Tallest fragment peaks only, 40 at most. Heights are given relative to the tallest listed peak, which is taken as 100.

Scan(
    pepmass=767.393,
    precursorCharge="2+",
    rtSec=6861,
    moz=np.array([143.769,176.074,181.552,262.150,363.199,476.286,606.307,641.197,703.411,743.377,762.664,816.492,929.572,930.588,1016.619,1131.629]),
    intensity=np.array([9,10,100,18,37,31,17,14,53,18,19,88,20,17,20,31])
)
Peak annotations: 262.150 [y2] | 363.199 [y3] | 476.286 [y4] | 703.411 [y6] | 816.492 [y7] | 929.572 [y8] | 1016.619 [y9] | 1131.629 [y10]
First choice: GTDEDSILNLLTSR (high, 99%)
Modified residues: none
Formula: C63H108N18O26
Matched intensity: 59%
Backbone bonds with an ion: 8 of 13
From protein: Annexin A5 (Anxa5, P48036)
Residues: 30-43
Taxon: Mus musculus
Precursor neutral mass: 1532.771 Da
Order not fixed by the main ion series: G1-E4, N9-L10, S13-R14

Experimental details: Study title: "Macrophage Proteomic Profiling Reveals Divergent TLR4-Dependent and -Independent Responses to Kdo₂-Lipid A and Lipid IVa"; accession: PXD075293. The sample was sourced from Mus musculus. The sample: strain: immortalized bone-marrow-derived macrophages (iBMDM); material: cells; genotype: wild type; treatment: Pam3CSK4 priming then transfected Kdo2-lipid A (double stimulation); time: 6 h priming then 24 h transfection. Protease: trypsin. Spectra were recorded on LTQ Orbitrap Elite using HCD fragmentation.